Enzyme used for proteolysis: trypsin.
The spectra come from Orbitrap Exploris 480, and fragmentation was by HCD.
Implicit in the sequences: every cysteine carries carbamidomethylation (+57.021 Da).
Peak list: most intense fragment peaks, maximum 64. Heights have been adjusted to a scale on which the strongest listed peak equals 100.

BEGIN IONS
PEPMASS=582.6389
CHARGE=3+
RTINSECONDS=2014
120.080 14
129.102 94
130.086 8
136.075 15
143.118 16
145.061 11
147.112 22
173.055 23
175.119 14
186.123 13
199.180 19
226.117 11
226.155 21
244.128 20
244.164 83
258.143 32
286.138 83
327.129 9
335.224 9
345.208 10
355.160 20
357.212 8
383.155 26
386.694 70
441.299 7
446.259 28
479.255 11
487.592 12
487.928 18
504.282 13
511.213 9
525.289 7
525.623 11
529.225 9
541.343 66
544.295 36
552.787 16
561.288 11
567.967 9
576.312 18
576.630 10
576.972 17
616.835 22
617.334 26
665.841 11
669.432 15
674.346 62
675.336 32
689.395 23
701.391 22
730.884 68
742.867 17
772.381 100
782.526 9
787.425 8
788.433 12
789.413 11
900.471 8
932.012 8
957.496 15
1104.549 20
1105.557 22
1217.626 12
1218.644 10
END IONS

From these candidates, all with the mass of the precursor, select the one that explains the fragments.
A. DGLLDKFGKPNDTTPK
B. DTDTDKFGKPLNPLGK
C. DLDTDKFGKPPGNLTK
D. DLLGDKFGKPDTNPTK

DGLLDKFGKPNDTTPK, option A.

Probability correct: 0.99
Labelled peaks: 147.112 y1+; 244.164 y2+; 345.208 y3+; 446.259 y4+; 561.288 y5+; 675.336 y6+; 772.381 y7+; 386.694 y7++; 900.471 y8+; 957.496 y9+; 479.255 y9++; 1104.549 y10+; 552.787 y10++; 616.835 y11++; 674.346 y12++; 730.884 y13++; 487.592 y13+++; 787.425 y14++; 525.289 y14+++; 544.295 y15+++; 173.055 b2+; 286.138 b3+; 789.413 b7+; 129.102 y1-H2O+; 130.086 y1-NH3+; 226.155 y2-H2O+; 665.841 y12-NH3++; 742.867 b14-H2O++; 145.061 a2+; 258.143 a3+; 576.630 p-H2O+++; 186.123 internal GK; 244.128 internal DK; 327.129 internal PND; 357.212 internal LDK; 504.282 internal LDKF; 529.225 internal PNDTT; 120.080 immonium F; 487.928 y13+++ isotope; 525.623 y14+++ isotope; 617.334 y11++ isotope; 1105.557 y10+ isotope